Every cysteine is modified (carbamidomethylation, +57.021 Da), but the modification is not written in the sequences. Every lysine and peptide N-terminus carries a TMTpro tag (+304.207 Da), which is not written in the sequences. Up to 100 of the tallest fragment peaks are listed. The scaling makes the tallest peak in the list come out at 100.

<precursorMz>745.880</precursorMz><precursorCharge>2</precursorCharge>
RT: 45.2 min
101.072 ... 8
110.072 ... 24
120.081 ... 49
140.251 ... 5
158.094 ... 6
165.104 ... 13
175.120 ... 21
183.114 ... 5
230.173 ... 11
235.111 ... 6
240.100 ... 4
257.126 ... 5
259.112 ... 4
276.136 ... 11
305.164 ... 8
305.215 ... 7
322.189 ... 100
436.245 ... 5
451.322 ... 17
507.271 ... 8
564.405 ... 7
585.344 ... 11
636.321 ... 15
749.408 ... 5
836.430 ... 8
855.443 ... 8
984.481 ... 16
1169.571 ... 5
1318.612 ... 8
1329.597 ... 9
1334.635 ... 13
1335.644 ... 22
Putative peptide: SDEISFADFR
Match confidence: 99%
Modified residues: only the fixed ones
Elemental formula: C60[13C]7H100N14[15N]2O22
Calculated mass: 1489.7374 Da
Protein match: Rab3 GTPase-activating protein catalytic subunit (Rab3gap1, Q80UJ7)
Organism: Mus musculus
Precursor neutral mass: 1489.745 Da
Annotation:
175.12	y1
322.19	y2
855.44	y7
984.48	y8
507.27	b2
636.32	b3
749.41	b4
836.43	b5
1169.57	b8
158.09	y1-NH3
305.16	y2-NH3
235.11	internal-SF
120.08	immonium F
305.22	tag ion

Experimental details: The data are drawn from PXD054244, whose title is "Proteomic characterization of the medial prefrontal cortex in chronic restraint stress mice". The biological material was derived from Mus musculus. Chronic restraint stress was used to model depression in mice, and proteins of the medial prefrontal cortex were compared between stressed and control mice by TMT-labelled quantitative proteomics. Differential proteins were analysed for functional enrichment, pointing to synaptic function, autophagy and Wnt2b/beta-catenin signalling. Conditions of this sample: material: medial prefrontal cortex. Proteins were subjected to digestion with trypsin. MS/MS acquired on Orbitrap Fusion Lumos.